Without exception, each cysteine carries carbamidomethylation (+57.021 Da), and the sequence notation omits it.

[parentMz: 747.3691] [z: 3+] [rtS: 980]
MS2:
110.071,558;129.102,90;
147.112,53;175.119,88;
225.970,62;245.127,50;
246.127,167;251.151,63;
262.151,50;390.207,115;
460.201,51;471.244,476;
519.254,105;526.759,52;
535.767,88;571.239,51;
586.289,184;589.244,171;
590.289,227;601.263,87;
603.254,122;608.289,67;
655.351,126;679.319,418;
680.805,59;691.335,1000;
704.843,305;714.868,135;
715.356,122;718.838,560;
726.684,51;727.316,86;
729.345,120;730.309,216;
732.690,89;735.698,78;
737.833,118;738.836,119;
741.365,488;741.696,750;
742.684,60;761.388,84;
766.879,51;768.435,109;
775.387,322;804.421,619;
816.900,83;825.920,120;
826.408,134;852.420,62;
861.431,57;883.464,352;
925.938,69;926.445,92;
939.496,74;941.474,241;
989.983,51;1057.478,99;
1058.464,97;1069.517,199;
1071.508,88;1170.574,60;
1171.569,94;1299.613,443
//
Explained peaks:
  110.071 H immonium
  175.119 y1+
  245.127 y2-NH3+
  251.151 int(HL)
  262.151 y2+
  390.207 y3+
  471.244 y8++
  519.254 y4+
  526.759 b9-NH3++
  535.767 y9++
  586.289 y10++
  590.289 y5+
  655.351 b5+
  679.319 y12++
  691.335 y6+
  718.838 b12++
  741.365 p-H2O+++
  741.696 p-NH3+++
  766.879 b13-NH3++
  768.435 b6+
  775.387 b13++
  804.421 y7+
  816.900 b14-H2O++
  852.420 b15-H2O++
  861.431 b15++
  883.464 b7+
  925.938 b16++
  926.445 b16++ 13C
  941.474 y8+
  989.983 b17++
  1069.517 b9+
  1170.574 b10+
  1171.569 y10+
  1299.613 b11+
Candidates:
#1 RELQQLDGETEHLTAEQSR | 99%
Mass error: +1.1 ppm | Share of listed intensity explained: 72% | Cleavages seen: 13 of 18 | Protein match: CRC domain-containing protein (F2P81_006331, A0A6A4T2X9) | Position in protein: 145-163 | Stretches of unproven order: R1-Q5, G8-E9

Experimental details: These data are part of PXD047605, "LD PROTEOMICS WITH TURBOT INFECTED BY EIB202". Sample: Scophthalmus maximus. Sample details: material: liver lipid droplets; time: 48 hours post-injection; treatment: PBS injection (control). Protease: trypsin. For these measurements the instrument was Q Exactive HF and fragmentation was done by HCD.